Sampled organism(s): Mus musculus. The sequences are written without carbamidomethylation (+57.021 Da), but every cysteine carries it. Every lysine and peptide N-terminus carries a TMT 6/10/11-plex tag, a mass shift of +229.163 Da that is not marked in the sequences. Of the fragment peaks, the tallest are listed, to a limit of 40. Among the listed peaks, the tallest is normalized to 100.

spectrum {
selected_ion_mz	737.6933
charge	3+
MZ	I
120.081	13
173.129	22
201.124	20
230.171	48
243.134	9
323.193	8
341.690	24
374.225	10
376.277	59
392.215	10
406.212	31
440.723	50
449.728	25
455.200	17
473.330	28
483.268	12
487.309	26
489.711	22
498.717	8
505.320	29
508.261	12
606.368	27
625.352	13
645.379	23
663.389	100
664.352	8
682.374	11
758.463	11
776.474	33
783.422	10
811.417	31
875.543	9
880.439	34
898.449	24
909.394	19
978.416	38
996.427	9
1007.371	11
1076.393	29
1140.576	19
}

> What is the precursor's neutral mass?
Take the m/z, subtract 1.00728, multiply what remains by 3, and you get 2210.058 Da.

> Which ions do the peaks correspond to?
663.389  y4
376.277  y1
230.171  cleaved tag
776.474  y5
505.320  y2
1076.393  b8-H2O
606.368  y3
487.309  b3
645.379  y4-H2O
173.129  internal SI-CO
201.124  internal SI
909.394  b7-H3PO4
1007.371  b7
758.463  y5-H2O
374.225  b2
875.543  y6
243.134  internal IE
996.427  b8-H3PO4
323.193  y4-H2O(2+)

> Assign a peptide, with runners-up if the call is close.
GSIS(ph)S(ph)GESIEVLGTEK
Probability correct: 98%

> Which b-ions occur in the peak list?
b2, b3 and b7.

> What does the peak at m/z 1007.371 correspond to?
The annotation at m/z 1007.371 is b7, which stands for the first 7 residues (GSISSGE), charge 1+.

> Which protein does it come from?
Guanine nucleotide exchange protein SMCR8 (Smcr8, Q3UMB5), residues 463 to 478.